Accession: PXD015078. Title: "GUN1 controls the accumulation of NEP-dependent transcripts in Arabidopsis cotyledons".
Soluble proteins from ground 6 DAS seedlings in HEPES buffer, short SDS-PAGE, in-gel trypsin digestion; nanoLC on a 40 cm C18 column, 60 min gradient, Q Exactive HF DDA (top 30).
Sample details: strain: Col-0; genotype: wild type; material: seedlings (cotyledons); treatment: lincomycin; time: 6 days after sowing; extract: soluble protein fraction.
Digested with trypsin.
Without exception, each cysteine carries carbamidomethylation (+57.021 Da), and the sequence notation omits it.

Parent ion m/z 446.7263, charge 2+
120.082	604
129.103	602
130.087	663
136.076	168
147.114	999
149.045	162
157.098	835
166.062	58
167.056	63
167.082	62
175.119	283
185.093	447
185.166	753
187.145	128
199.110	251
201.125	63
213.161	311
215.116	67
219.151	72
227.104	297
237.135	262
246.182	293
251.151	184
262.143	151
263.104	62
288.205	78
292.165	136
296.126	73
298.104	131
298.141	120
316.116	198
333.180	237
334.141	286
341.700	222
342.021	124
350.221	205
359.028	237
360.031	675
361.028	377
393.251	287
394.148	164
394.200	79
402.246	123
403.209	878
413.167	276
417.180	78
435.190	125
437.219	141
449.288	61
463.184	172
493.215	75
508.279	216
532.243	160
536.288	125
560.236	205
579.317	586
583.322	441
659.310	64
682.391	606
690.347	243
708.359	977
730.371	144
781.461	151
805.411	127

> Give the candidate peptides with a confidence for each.
SPEADFVK, 0.99

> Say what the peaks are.
y1	147.114
y2	246.182
y3	393.251
y4	508.279
y5	579.317
y6	708.359
y7	805.411
y7++	403.209
b2	185.093
y1-H2O	129.103
y1-NH3	130.087
y6-H2O	690.347
y7-H2O++	394.200
b2-H2O	167.082
b3-H2O	296.126
a2	157.098
PE-CO internal	199.110
PE internal	227.104
DF internal	263.104
EAD-H2O internal	298.104
PEA internal	298.141
EAD internal	316.116
ADF internal	334.141
PEAD internal	413.167
EADF internal	463.184
PEADF internal	560.236
PEADFV internal	659.310
imm. F	120.082